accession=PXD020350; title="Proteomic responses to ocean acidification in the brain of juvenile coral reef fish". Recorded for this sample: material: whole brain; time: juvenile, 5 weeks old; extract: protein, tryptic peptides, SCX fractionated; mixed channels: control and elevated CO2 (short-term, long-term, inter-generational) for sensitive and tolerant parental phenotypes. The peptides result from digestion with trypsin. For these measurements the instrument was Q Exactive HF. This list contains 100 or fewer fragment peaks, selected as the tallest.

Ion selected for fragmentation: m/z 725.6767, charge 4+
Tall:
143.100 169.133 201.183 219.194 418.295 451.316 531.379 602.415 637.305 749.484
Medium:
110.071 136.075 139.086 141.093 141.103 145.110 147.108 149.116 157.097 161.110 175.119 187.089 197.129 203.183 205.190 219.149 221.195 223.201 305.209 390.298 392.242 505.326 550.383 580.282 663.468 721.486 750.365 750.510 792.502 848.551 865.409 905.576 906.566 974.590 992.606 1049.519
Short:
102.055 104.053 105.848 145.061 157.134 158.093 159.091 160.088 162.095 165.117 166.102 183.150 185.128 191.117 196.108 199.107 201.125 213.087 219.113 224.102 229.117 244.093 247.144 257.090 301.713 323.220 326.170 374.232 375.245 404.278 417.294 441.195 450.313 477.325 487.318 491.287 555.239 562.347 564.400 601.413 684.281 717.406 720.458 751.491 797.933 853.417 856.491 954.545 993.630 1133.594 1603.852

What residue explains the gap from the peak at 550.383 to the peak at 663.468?
They sit 113.085 apart, and that matches leucine or isoleucine (L/I) (residue mass 113.084).

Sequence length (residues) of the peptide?
Peptide length = 18 residues.

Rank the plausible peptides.
[iTRAQ8plex]-IIAFVGSPVEDNEK[iTRAQ8plex]ELVK[iTRAQ8plex], almost certain, 99%

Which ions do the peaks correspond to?
102.055 = imm. E, 305.209 = whole tag, 326.170 = PVE internal, 390.298 = a1, 418.295 = b1, 441.195 = PVED internal, 451.316 = y1, 531.379 = b2, 550.383 = y2, 555.239 = PVEDN internal, 602.415 = b3, 663.468 = y3, 684.281 = PVEDNE internal, 721.486 = a4, 749.484 = b4, 848.551 = b5, 856.491 = y9²⁺, 905.576 = b6, 954.545 = y11²⁺, 974.590 = b7-H2O, 992.606 = b7

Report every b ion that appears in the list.
b1, b2, b3, b4, b5, b6 and b7.

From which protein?
26S proteasome non-ATPase regulatory subunit 4 (A0A3Q1GUN7), residues 109 to 126; the same sequence is also encoded elsewhere (other genes: 1).